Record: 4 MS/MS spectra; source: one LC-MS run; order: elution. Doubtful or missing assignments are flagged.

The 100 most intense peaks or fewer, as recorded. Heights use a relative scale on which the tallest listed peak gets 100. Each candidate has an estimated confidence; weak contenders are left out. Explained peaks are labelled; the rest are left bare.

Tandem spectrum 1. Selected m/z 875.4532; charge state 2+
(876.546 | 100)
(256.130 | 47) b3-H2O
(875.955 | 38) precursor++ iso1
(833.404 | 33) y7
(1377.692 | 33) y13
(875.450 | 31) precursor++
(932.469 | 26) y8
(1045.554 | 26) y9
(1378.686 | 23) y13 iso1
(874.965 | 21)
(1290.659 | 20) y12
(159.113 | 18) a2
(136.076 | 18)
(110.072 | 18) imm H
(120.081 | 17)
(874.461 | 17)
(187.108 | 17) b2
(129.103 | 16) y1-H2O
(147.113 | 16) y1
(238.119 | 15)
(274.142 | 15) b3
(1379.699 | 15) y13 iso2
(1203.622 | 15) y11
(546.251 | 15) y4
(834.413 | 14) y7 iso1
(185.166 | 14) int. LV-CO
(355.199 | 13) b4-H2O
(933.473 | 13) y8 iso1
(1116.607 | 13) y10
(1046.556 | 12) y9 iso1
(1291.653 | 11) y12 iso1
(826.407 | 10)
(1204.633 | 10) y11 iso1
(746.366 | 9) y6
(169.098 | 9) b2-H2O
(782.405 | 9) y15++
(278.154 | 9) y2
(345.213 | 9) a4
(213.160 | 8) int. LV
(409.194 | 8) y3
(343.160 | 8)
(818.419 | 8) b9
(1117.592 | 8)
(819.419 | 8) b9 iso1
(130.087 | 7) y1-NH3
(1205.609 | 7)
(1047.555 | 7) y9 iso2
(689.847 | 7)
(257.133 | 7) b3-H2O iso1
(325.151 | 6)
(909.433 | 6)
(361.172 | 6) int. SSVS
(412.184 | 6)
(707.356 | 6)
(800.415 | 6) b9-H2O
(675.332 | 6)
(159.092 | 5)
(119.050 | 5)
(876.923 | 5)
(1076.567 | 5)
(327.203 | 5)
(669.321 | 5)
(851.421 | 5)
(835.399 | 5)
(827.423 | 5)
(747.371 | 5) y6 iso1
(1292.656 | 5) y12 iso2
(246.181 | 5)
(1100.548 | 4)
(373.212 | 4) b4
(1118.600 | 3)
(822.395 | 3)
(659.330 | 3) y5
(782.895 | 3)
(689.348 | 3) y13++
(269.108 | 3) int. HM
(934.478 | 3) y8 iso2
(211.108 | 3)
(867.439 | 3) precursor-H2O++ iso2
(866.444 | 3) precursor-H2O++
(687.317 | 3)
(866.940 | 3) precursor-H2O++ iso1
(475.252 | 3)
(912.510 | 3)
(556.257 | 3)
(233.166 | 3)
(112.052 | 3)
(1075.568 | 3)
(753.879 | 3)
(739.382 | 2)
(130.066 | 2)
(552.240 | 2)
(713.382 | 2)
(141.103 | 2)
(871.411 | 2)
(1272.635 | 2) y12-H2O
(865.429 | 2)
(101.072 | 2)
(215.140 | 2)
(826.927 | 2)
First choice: VSSVSSSALVSSLHMMK - 99%

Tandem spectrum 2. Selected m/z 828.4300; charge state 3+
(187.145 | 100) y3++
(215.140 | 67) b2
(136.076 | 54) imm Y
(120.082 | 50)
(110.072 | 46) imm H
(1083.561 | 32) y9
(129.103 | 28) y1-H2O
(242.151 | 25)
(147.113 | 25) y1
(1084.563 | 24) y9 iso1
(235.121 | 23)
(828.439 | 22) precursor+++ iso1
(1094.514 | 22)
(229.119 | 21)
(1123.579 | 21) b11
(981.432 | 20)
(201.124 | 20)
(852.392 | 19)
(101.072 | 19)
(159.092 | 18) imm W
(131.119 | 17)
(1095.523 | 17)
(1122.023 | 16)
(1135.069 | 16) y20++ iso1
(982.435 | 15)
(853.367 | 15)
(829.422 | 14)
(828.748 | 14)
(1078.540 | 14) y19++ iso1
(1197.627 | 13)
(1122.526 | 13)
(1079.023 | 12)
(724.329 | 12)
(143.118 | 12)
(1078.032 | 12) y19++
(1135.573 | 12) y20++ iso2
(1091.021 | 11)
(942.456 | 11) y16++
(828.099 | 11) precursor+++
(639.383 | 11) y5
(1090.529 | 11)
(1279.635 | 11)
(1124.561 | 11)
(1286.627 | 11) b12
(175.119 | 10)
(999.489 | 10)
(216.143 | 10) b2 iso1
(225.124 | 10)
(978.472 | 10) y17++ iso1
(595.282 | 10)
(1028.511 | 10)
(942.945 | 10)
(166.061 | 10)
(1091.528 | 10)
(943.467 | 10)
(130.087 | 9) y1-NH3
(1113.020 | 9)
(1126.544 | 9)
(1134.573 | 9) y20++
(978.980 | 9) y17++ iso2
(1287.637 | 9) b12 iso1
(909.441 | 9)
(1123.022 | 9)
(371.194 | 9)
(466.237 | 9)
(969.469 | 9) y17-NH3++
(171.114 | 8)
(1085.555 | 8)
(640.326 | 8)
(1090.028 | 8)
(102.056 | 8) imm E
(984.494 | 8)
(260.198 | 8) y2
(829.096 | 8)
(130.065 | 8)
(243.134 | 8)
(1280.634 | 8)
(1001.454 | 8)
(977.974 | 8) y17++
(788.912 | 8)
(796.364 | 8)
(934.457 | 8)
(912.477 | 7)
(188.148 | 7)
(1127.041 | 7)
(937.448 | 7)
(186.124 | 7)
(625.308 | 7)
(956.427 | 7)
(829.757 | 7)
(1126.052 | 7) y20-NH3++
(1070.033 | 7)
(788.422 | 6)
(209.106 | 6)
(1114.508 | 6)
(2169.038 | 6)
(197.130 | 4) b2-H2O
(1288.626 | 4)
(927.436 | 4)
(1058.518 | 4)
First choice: TLITVAHTDGNYLGNSWHEILK selected as M+1 - 80% / TLITVAHTDGNYLGN[Deamidated]SWHEILK - 10%
A deamidated peptide is hard to tell from a heavier isotope of the unmodified one.

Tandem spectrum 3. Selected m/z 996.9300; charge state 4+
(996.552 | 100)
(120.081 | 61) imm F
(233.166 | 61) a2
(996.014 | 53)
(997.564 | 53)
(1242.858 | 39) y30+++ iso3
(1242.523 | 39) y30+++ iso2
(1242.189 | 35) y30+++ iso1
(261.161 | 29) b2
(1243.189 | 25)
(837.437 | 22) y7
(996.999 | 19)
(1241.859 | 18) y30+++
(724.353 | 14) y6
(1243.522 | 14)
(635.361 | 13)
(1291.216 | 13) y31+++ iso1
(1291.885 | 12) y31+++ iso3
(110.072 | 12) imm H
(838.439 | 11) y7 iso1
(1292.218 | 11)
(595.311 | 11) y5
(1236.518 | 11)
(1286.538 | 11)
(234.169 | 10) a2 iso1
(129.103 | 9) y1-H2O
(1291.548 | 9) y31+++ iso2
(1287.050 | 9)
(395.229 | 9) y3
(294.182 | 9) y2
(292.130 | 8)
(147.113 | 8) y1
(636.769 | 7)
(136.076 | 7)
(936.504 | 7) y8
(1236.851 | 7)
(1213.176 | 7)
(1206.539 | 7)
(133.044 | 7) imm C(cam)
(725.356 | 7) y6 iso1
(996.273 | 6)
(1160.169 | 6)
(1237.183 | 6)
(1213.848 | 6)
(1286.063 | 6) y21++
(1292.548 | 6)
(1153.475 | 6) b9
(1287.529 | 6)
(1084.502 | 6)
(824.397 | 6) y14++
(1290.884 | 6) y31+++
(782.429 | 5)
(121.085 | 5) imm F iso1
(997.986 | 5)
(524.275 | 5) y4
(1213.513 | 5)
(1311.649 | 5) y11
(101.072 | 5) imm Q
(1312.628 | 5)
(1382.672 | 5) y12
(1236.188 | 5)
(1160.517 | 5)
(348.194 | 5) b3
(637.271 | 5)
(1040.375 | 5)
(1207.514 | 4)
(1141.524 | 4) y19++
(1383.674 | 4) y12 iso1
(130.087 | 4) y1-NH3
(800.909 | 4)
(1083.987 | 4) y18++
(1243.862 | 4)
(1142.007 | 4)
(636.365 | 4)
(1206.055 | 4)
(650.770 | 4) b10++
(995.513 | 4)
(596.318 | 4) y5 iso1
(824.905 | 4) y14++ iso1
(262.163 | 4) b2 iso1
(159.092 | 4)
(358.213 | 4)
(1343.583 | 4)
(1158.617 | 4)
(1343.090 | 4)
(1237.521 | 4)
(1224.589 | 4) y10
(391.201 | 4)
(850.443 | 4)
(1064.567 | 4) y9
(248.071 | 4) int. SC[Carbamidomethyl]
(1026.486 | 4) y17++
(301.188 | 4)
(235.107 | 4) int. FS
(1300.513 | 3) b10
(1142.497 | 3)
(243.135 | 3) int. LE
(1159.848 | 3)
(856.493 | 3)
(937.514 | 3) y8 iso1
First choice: IFSC[Carbamidomethyl]SFC[Carbamidomethyl]HNFLC[Carbamidomethyl]EDDQFEHQASC[Carbamidomethyl]QVLEAETFK selected as M+1 - 85%

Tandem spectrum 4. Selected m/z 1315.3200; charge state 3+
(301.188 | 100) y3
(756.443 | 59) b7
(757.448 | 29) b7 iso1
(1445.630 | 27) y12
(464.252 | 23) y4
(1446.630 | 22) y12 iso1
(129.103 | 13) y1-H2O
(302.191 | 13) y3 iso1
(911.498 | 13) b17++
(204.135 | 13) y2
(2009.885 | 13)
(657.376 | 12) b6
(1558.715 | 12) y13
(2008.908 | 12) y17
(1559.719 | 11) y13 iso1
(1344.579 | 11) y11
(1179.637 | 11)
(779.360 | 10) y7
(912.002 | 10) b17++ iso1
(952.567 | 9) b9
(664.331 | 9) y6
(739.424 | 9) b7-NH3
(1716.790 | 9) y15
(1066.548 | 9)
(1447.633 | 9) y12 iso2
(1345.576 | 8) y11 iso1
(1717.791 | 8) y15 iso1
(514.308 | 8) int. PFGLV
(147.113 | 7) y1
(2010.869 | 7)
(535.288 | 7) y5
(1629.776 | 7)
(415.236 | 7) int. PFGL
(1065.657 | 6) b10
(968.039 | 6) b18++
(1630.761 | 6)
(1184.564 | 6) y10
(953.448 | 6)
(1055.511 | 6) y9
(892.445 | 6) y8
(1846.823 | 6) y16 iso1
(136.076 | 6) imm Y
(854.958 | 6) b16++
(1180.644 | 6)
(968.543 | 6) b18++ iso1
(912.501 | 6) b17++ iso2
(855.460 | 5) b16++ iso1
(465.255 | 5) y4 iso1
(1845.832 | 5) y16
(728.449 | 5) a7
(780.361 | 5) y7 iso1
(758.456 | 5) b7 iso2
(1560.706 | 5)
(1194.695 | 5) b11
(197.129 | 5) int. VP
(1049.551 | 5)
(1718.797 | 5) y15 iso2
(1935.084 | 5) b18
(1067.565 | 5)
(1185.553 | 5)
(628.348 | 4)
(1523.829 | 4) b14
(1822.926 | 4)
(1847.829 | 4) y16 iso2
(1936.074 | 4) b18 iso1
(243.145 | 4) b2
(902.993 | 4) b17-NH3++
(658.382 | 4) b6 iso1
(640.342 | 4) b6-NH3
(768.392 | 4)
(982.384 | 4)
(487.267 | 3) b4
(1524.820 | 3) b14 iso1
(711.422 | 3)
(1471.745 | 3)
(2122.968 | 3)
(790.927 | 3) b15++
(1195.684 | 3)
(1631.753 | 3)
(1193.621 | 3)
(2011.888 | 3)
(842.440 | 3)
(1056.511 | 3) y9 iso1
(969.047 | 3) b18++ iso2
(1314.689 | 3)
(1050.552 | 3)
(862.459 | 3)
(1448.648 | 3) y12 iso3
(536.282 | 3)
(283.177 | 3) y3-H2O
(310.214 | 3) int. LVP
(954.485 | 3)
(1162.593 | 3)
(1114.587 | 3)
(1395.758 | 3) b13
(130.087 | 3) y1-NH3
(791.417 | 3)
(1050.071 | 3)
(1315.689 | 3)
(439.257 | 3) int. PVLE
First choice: KNPFGLVPVLENSQGQLIYESAITC[Carbamidomethyl]EYLDEAYPGK selected as M+1 - 90%

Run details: Source species: Homo sapiens. Experimental condition: material: cells; extract: HLA class I bound peptides (immunoprecipitation); fraction: SCX fraction 3. Precursor fragmentation: HCD.